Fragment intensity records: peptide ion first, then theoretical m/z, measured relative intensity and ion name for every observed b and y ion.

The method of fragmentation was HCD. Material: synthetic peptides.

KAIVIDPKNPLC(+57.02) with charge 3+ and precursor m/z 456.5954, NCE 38
179.048 100 y1
200.139 7 b2
292.133 3 y2
313.223 15 b3
364.692 1 y6²⁺
389.185 8 y3
412.292 24 b4
490.300 4 b9²⁺
503.228 1 y4
525.376 11 b5
640.403 22 b6
728.376 2 y6
737.456 2 b7
865.551 4 b8

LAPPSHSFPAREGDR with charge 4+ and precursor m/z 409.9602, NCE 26
175.119 4 y1
185.128 9 b2
391.192 4 y10³⁺
400.704 10 y7²⁺
420.202 4 y11³⁺
452.553 28 y12³⁺
474.238 2 y8²⁺
484.904 100 y13³⁺
508.583 4 y14³⁺
517.754 6 y9²⁺
586.284 4 y10²⁺
629.800 8 y11²⁺
678.326 26 y12²⁺

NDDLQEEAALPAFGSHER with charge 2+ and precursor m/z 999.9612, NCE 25
175.119 2 y1
230.077 5 b2
304.162 2 y2
345.104 10 b3
441.220 2 y3
458.188 8 b4
585.274 8 y5
586.247 6 b5
715.289 6 b6
732.342 6 y6
771.371 4 y14²⁺
803.379 3 y7
827.913 6 y15²⁺
844.332 6 b7
885.426 5 y16²⁺
900.432 100 y8
915.369 7 b8
942.940 2 y17²⁺
986.406 16 b9
1013.516 23 y9
1084.553 21 y10
1099.490 13 b10
1155.591 16 y11
1284.633 12 y12
1413.676 15 y13
1414.649 3 b13
1541.734 4 y14

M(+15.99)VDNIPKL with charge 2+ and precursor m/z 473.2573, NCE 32
132.102 10 y1
247.111 12 b2
260.197 24 y2
357.250 100 y3
362.138 7 b3
470.334 6 y4
476.181 14 b4
584.377 6 y5
589.265 13 b5
699.404 22 y6
798.472 7 y7

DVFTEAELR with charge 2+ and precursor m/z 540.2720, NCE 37
175.119 23 y1
215.103 34 b2
288.203 46 y2
362.171 3 b3
417.246 8 y3
488.283 52 y4
617.325 64 y5
718.373 97 y6
865.441 100 y7

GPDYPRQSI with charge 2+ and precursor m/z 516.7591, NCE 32
132.102 3 y1
155.081 15 b2
219.134 3 y2
270.108 53 b3
300.677 1 y5²⁺
382.208 2 y6²⁺
433.172 4 b4
451.212 1 b8²⁺
488.248 10 y8²⁺
503.294 5 y4
600.346 100 y5
686.326 2 b6
763.410 39 y6
814.384 3 b7
878.437 39 y7
901.416 3 b8

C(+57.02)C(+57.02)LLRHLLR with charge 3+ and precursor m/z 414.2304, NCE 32
175.119 80 y1
269.677 11 y4²⁺
288.203 23 y2
321.069 12 b2
347.727 27 y5²⁺
401.287 29 y3
404.269 58 y6²⁺
420.702 2 b6²⁺
434.153 4 b3
460.811 100 y7²⁺
538.346 35 y4
540.827 78 y8²⁺
703.338 4 b5